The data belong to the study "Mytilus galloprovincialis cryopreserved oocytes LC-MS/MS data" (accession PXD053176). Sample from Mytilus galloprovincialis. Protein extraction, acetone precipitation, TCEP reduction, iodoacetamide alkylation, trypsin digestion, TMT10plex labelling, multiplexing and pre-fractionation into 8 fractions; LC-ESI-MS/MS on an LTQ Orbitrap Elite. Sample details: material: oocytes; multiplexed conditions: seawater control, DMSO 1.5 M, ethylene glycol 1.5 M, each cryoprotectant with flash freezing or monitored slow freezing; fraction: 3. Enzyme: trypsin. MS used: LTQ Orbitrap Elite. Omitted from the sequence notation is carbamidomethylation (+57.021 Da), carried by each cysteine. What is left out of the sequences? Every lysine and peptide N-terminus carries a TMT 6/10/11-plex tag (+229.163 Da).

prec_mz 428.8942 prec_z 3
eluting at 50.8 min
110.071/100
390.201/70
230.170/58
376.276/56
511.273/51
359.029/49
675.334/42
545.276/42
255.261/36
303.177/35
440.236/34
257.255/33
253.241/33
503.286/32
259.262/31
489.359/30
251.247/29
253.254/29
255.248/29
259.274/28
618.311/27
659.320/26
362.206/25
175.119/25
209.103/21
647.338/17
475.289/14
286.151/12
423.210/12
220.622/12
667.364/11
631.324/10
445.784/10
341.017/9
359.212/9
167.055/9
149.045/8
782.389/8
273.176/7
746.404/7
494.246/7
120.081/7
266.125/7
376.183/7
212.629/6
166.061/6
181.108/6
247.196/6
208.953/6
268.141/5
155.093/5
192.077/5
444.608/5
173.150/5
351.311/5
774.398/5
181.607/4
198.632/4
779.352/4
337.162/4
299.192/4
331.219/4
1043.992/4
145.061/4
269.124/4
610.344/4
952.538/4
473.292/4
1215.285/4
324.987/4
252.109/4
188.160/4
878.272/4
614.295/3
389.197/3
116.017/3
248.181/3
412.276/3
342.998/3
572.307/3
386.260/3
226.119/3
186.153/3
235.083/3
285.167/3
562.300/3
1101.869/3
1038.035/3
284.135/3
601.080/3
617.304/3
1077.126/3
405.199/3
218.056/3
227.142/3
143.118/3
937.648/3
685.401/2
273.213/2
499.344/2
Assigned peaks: 175.119: y1, 303.177: y2, 440.236: y3, 220.622: y3(2+), 511.273: y4, 610.344: y5, 667.364: y6, 782.389: y7, 390.201: b1, 503.286: b2, 618.311: b3, 675.334: b4, 774.398: b5, 285.167: y2-H2O, 286.151: y2-NH3, 423.210: y3-NH3, 494.246: y4-NH3, 362.206: a1, 475.289: a2, 647.338: a4, 746.404: a5, 337.162: internal AHQ, 110.071: H immonium, 230.170: whole tag
Sequence: CLN[Deamidated]GVAHQR (99%)
PTMs: deamidation on N3; Molecular formula: C50[13C]4H90N17[15N]O16S; Monoisotopic mass: 1283.6607 Da; Precursor mass error: +0.0 ppm; Bonds covered: 8 of 8; Protein match: Uncharacterized protein (MGAL_10B062648, A0A8B6CR26); Observed mass: 1283.661 Da